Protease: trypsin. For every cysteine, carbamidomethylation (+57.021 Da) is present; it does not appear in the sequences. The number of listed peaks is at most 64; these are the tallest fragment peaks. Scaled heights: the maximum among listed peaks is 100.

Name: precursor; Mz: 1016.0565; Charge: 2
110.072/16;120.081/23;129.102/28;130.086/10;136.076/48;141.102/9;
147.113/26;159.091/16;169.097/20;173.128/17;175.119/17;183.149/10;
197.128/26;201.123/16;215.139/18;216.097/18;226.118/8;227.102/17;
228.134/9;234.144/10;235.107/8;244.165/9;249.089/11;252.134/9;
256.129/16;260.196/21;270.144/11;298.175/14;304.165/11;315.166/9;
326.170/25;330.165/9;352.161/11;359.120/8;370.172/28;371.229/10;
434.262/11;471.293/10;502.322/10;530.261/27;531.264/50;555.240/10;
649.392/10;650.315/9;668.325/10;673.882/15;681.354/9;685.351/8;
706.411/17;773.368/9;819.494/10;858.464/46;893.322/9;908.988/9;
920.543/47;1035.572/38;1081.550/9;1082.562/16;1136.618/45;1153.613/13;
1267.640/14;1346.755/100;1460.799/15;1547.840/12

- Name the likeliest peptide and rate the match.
  1. ITTPASNPITN(+0.98)TIGFEILK (firm, 99%)

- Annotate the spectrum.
  120.08: immonium F
129.10: y1-18
130.09: y1-17
141.10: int. PA-28
147.11: y1
169.10: int. PA
197.13: b2-18
215.14: b2
252.13: int. TPA-18
256.13: int. PAS
260.20: y2
270.14: int. TPA
298.18: b3-18
330.17: int. ITN(+0.98)
370.17: int. PASN
502.32: y4
649.39: y5
668.33: b7-17
673.88: y12(2+)
685.35: b7
706.41: y6
819.49: y7
858.46: y16(2+)
908.99: y17(2+)
920.54: y8
1035.57: y9
1136.62: y10
1346.76: y12
1460.80: y13
1547.84: y14

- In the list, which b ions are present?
  b2 and b7.

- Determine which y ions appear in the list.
  y1, y2, y4, y5, y6, y7, y8, y9, y10, y12, y13, y14, y16 and y17.